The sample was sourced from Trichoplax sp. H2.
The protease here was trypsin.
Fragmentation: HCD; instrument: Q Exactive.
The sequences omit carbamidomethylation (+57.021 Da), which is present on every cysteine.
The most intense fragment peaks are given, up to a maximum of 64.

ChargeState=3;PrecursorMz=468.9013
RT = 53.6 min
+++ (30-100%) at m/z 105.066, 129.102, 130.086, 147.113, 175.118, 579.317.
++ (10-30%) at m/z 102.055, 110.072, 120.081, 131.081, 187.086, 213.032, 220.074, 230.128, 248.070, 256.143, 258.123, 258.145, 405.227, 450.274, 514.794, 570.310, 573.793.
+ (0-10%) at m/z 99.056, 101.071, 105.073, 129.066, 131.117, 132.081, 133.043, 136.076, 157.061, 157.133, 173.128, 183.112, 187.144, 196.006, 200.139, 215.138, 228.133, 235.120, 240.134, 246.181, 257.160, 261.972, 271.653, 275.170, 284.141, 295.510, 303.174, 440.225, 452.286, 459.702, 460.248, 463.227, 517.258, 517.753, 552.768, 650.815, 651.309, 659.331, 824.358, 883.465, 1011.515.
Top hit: SCEEIRNQLQK
Chance of being right: 0.99
Mods: only the fixed ones | Theoretical neutral mass: 1403.6827 Da | Error: -0.5 ppm | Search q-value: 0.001 | Neutral mass: 1403.682 Da
Marked peaks:
y1 +K: 147.113
y2 +Q: 275.170
y7(2+): 450.274
y8(2+) +E: 514.794
y9(2+) +E: 579.317
y10(2+) +C: 659.331
b2 +SC: 248.070
y1-H2O: 129.102
y1-NH3: 130.086
y2-H2O: 257.160
y2-NH3: 258.145
y9-H2O(2+): 570.310
y10-NH3(2+): 650.815
a2: 220.074
parent-NH3(3+): 463.227
imm Q: 101.071
imm E: 102.055
imm C(cam): 133.043